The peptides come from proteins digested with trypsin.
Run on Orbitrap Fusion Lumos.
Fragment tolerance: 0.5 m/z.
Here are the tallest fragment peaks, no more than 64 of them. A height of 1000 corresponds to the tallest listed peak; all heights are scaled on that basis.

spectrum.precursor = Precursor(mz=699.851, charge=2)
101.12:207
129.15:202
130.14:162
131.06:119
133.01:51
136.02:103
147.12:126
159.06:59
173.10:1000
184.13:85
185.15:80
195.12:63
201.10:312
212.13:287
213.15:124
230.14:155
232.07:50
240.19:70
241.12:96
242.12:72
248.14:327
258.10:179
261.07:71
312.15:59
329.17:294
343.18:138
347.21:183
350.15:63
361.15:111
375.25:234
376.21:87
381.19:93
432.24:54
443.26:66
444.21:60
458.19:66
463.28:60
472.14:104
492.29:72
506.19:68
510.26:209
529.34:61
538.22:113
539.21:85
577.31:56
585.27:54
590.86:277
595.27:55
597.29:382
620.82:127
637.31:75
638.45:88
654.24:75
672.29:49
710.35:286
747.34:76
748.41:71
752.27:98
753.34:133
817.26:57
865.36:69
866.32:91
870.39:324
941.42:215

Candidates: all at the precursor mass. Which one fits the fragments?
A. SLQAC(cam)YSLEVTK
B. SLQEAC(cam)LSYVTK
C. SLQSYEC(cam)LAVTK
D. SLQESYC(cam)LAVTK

The answer is B. Count the b and y ions that match: 5 for A, 12 for B, 6 for C and 7 for D.

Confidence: almost certain
Matched peaks: 129.15: y1-H2O, 136.02: Imm-Y, 147.12: y1, 173.10: a2, 201.10: b2, 230.14: y2-H2O, 248.14: y2, 312.15: b3-NH3, 329.17: b3, 347.21: y3, 458.19: b4, 492.29: y4-H2O, 510.26: y4, 529.34: b5, 590.86: y10-H2O^2, 597.29: y5, 672.29: b6-NH3, 710.35: y6, 870.39: y7, 941.42: y8